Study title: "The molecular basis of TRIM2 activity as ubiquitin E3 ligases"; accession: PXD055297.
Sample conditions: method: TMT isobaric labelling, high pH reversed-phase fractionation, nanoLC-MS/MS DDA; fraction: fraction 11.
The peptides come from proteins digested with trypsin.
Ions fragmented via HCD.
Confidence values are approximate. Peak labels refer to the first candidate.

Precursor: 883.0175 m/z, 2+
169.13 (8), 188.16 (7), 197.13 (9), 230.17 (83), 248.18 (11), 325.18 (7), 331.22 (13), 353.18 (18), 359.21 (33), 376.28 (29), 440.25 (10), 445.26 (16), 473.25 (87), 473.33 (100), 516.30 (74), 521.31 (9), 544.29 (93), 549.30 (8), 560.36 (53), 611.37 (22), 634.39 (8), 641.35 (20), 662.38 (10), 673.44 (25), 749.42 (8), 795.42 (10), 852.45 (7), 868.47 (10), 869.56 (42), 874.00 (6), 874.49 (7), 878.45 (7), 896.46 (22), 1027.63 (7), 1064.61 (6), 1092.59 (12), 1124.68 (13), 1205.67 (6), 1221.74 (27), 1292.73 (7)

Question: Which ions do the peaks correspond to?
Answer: y1 = 376.28, y2 = 473.33, y3 = 560.36, y4 = 673.44, y6 = 869.56, y8 = 1027.63, y9 = 1124.68, y10 = 1221.74, y10^2+ = 611.37, b1 = 359.21, b2 = 473.25, b3 = 544.29, b4 = 641.35, b6 = 795.42, b7 = 896.46, b9 = 1092.59, b10 = 1205.67, b7-H2O = 878.45, a1 = 331.22, a2 = 445.26, a3 = 516.30, a7 = 868.47, parent-H2O^2+ = 874.00, parent-NH3^2+ = 874.49, internal PV-CO = 169.13, internal PV = 197.13, internal PPGT = 353.18, internal PPGTPV = 549.30, intact tag = 230.17

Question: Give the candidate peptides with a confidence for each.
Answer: [TMT6plex]-ENAPPGTPVISPK[TMT6plex] 99%